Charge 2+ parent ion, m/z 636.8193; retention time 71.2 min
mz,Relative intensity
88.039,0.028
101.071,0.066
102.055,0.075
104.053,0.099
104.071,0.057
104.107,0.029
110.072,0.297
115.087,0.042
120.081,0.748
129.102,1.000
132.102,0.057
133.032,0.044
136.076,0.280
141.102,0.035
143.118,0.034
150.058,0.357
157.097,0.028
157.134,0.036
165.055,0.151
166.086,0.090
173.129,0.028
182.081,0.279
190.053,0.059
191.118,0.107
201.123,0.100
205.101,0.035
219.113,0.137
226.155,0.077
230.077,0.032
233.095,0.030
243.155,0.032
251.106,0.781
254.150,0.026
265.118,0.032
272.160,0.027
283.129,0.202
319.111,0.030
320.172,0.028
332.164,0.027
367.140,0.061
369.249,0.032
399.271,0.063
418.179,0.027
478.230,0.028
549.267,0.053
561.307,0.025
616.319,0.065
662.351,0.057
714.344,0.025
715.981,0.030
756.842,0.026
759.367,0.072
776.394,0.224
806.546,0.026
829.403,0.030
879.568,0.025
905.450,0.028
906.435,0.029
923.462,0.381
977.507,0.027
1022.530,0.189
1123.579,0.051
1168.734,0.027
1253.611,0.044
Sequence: KSFDALNFVTM
Match probability: 99%
Modifications: none
Formula: C58H89N13O17S
Error: +1.6 ppm
Matched intensity: 46%
Bond coverage: 7 of 10
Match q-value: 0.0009
Organism: Homo sapiens
Order not shown by the fragments: K1-D4
Ions assigned: 88.039 (Imm-D) | 104.053 (Imm-M) | 120.081 (Imm-F) | 150.058 (y1) | 173.129 (internal VT-CO) | 201.123 (internal VT) | 233.095 (y2-H2O) | 251.106 (y2) | 332.164 (y3-H2O) | 478.230 (b4) | 549.267 (b5) | 662.351 (b6) | 759.367 (b7-NH3) | 776.394 (b7) | 905.450 (b8-H2O) | 906.435 (b8-NH3) | 923.462 (b8) | 1022.530 (b9) | 1123.579 (b10)

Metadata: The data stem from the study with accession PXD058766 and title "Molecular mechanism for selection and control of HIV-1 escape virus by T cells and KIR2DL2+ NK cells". Species in the dataset: Homo sapiens and Human immunodeficiency virus 1. Sample conditions: strain: CD4.221-C*12:02; material: B lymphoblastoid cells; treatment: HIV-1 NL4-3 PolV472A infection; genotype: virus Pol V472A mutant; time: 3 days post infection; extract: HLA class I peptides (W6/32 immunoprecipitation); fraction: even fraction pool. Protease digestion: not performed. The peptides were measured on Q Exactive HF.